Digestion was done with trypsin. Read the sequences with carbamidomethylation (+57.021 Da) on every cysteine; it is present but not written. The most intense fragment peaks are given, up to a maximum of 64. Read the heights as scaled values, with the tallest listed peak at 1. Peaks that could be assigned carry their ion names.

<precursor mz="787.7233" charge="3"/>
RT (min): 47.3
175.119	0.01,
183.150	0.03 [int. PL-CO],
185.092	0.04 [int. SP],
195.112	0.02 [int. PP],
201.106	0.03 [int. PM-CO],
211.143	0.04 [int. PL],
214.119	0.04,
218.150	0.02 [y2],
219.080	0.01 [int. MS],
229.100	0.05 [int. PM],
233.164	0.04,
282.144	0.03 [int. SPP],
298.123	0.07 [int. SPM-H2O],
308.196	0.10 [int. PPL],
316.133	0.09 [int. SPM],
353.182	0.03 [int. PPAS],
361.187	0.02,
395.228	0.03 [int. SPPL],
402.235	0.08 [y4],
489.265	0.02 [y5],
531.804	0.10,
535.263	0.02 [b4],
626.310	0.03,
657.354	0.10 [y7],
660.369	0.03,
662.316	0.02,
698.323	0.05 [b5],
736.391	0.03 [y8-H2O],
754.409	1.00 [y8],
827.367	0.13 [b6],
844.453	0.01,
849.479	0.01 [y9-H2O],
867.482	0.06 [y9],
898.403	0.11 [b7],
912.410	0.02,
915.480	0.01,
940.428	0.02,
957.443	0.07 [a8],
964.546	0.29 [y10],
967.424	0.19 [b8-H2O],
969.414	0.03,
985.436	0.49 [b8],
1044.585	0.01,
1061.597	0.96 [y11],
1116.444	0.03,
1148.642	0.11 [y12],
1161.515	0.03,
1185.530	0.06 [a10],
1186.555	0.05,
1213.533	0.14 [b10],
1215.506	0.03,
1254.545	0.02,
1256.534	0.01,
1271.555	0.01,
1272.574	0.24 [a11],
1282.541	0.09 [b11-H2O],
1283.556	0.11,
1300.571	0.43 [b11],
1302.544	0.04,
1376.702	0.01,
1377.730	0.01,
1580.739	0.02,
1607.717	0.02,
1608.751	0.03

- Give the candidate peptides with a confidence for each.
  1. RQSYYEASPMSPPLPPASPSAK (secure)

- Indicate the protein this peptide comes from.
  SH3 domain-containing protein (SMACR_07376, A0A8S8ZRZ9), residues 679 to 700.

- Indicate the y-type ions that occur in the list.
  y2, y4, y5, y7, y8, y9, y10, y11 and y12.

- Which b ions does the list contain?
  b4, b5, b6, b7, b8, b10 and b11.

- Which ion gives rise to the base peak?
  At m/z 754.409: y8, corresponding to the last 8 residues (PPASPSAK), charge 1+.